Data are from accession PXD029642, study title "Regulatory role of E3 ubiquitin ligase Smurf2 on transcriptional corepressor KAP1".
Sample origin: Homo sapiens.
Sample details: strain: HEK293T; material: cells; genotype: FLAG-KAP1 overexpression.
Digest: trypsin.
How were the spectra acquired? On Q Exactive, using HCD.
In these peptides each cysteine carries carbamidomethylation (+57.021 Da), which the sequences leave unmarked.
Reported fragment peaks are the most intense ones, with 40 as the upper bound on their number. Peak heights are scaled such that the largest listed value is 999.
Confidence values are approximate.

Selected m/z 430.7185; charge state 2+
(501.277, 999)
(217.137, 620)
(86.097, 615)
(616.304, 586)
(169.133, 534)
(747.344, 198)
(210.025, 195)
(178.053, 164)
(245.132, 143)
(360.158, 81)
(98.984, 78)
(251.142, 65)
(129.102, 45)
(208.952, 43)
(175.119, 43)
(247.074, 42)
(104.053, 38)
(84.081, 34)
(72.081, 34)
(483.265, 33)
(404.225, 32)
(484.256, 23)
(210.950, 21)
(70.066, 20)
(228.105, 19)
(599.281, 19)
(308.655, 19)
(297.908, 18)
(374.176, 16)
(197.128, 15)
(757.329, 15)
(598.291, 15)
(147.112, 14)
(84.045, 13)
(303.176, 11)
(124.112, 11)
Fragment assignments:
* 175.119 = y1+ +R
* 303.176 = y2+ +Q
* 404.225 = y3+ +T
* 501.277 = y4+ +P
* 251.142 = y4++
* 616.304 = y5+ +D
* 308.655 = y5++
* 747.344 = y6+ +M
* 374.176 = y6++
* 245.132 = b2+ +LM
* 360.158 = b3+ +D
* 483.265 = y4-H2O+
* 598.291 = y5-H2O+
* 599.281 = y5-NH3+
* 217.137 = a2+
* 247.074 = internal-MD
* 70.066 = imm. P
* 84.045 = imm. Q-NH3
* 86.097 = imm. L/I
* 104.053 = imm. M
Candidate sequences:
* LMDPTQR (99%)
Chemical formula: C35H61N11O12S
Calculated mass: 859.4222 Da
Explained intensity: 74%
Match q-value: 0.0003
Residues whose order the peaks leave open: none